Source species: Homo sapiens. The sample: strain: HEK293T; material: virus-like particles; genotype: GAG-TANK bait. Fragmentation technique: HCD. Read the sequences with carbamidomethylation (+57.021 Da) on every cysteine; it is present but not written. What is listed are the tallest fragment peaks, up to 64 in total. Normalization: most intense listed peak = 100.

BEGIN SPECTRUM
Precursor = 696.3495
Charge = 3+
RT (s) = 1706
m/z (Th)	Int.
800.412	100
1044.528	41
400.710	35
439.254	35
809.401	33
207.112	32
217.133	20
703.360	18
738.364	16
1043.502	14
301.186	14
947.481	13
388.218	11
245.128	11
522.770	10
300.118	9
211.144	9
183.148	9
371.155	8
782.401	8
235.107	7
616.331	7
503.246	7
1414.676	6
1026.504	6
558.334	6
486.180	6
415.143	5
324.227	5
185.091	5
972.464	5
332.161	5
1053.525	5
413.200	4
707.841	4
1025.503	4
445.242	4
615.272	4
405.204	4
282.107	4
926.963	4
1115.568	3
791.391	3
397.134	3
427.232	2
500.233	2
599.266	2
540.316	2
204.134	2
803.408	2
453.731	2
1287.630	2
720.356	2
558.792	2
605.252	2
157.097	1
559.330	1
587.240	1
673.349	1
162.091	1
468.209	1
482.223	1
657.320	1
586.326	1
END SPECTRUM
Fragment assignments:
mz,ion
800.412,y8
1044.528,y10
400.710,y8++
439.254,int(PLLD)
207.112,a2
217.133,int(FP-CO)
703.360,y7
1043.502,b10
301.186,y3
947.481,y9
388.218,y4
245.128,int(FP)
522.770,y10++
300.118,int(DPS)
211.144,int(PL)
183.148,int(PL-CO)
371.155,int(PSDA)
782.401,y8-H2O
235.107,b2
616.331,y6
503.246,y5
1414.676,y14
558.334,b5
415.143,int(DPSD)
324.227,int(PLL)
185.091,int(PS)
972.464,b9
332.161,b3
413.200,int(LDPS)
707.841,y14++
1025.503,b10-H2O
445.242,b4
615.272,int(PSDAPF)
282.107,int(DPS-H2O)
926.963,y18++
1115.568,y11
427.232,b4-H2O
500.233,int(PSLDS)
540.316,b5-H2O
204.134,y2
1287.630,b12
157.097,int(PS-CO)
673.349,b6
468.209,int(PSDAP)
657.320,int(PFPSLD)
Candidates:
* SFPLLDPSDAPFPSLDSPGK (confidence 0.99)
Elemental formula: C96H143N21O31
Intensity explained: 84%
Bond coverage: 15 of 19
From protein: TRAF family member-associated NF-kappa-B activator (TANK, Q92844)
Protein positions: 341-360
Organism: Homo sapiens